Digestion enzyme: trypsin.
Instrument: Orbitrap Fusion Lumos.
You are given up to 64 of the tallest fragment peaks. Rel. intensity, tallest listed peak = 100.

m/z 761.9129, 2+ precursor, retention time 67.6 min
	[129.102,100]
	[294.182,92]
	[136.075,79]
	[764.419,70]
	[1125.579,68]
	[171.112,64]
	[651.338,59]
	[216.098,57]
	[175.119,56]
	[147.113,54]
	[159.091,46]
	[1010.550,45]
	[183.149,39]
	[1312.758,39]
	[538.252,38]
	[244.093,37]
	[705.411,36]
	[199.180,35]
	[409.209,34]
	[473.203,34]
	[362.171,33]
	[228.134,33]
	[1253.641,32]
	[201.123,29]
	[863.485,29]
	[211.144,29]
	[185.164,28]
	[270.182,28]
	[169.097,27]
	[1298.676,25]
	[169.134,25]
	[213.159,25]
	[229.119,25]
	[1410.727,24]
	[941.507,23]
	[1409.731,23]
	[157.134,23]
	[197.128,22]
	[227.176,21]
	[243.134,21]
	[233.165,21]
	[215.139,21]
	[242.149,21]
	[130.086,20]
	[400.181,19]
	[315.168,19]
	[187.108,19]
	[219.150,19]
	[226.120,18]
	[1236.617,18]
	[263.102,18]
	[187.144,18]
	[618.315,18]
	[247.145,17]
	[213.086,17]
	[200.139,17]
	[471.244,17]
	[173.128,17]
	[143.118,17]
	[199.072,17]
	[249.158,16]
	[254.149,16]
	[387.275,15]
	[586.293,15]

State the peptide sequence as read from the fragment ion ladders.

A precursor at m/z 761.9129 with charge 2+ means a neutral mass of 1521.811 Da.

Reading the y ions from the C-terminus, with water plus a proton (19.018) as the start:
y1 147.113: +128.095 = K
y2 294.182: +147.069 = F
y3 409.209: +115.027 = D
y4 538.252: +129.043 = E
y5 651.338: +113.086 = L/I
y6 764.419: +113.081 = L/I
y7 863.485: +99.066 = V
y8 1010.550: +147.065 = F
y9 1125.579: +115.029 = D
y10 1253.641: +128.062 = Q
y? 1409.731: +156.090 = a gap that could be R, or G + V
MH+ exceeds the last y ion by 113.09, corresponding to L/I

b-ion ladder, read starting at the N-terminus, from a single proton (1.007):
b2 171.112: +170.105 = a gap that could be A + V, or G + L/I
b3 270.182: +99.070 = V

Given the precursor mass, the b ion at 171.112 and the y ion at 1409.731 break bonds that are 57.02 apart: G

The matching peptide is IGVQDFVLLEDFK; 1521.808 Da is its calculated mass. These steps cannot tell L from I.

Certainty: 0.99
Ions assigned: 129.102 is y1-H2O; 130.086 is y1-NH3; 143.118 is a2; 147.113 is y1; 171.112 is b2; 270.182 is b3; 294.182 is y2; 362.171 is internal DFV; 400.181 is internal GVQD; 409.209 is y3; 471.244 is internal LLED; 538.252 is y4; 618.315 is y10-H2O(2+); 651.338 is y5; 764.419 is y6; 863.485 is y7; 1010.550 is y8; 1125.579 is y9; 1236.617 is y10-NH3; 1253.641 is y10; 1409.731 is y12; 1410.727 is y12+i